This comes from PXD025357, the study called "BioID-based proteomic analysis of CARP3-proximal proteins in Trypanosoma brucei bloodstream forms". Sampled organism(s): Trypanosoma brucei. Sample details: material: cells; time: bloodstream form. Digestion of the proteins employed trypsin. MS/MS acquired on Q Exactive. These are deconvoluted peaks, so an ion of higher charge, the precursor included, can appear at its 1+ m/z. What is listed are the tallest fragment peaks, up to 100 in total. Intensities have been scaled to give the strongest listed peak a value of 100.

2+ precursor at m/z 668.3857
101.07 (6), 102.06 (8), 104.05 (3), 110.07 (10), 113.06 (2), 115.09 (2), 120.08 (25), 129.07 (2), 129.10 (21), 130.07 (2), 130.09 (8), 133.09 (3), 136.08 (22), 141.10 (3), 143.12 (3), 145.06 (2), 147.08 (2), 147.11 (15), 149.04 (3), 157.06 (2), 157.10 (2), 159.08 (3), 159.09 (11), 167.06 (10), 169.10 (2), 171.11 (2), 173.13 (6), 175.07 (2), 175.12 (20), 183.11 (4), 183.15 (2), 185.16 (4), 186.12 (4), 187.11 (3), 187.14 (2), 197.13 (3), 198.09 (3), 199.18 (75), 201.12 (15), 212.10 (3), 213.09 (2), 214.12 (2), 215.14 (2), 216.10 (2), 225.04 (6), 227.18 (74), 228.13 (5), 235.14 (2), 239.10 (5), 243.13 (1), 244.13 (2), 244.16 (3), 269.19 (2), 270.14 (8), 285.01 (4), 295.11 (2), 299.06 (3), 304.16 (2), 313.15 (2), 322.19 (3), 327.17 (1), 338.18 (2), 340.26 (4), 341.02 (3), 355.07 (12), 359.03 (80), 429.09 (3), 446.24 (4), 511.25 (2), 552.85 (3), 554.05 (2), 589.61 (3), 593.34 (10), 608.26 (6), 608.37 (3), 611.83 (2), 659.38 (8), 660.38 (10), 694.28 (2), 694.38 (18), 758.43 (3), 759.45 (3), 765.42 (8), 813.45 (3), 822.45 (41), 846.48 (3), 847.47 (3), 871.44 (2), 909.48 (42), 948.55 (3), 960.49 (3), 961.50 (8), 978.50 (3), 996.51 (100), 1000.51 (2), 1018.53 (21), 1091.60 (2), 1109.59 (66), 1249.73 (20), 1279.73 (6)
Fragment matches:
| m/z | ion |
|---|---|
| 175.12 | y(1) +R |
| 322.19 | y(2) +F |
| 593.34 | y(5) +TAV |
| 694.38 | y(6) +T |
| 765.42 | y(7) +A |
| 822.45 | y(8) +G |
| 909.48 | y(9) +S |
| 996.51 | y(10) +S |
| 1109.59 | y(11) +L |
| 227.18 | b(2) +LL |
| 340.26 | b(3) +L |
| 446.24 | y(9)-H2O++ |
| 978.50 | y(10)-H2O |
| 199.18 | a(2) |
| 659.38 | precursor-H2O++ |
| 101.07 | int GA-CO |
| 129.07 | int GA |
| 143.12 | int AV-CO |
| 145.06 | int SG |
| 147.08 | int SS-CO |
| 157.06 | int SS-H2O |
| 171.11 | int AV |
| 173.13 | int LS-CO |
| 175.07 | int SS |
| 183.11 | int LS-H2O |
| 198.09 | int SGA-H2O |
| 201.12 | int LS |
| 216.10 | int SGA |
| 120.08 | immonium F |
Best match: LLLSSGATTAVFR
Match probability: 0.99
Modifications: none
Formula: C60H102N16O18
Share of listed intensity explained: 57%
Cleavages seen: 9 of 12
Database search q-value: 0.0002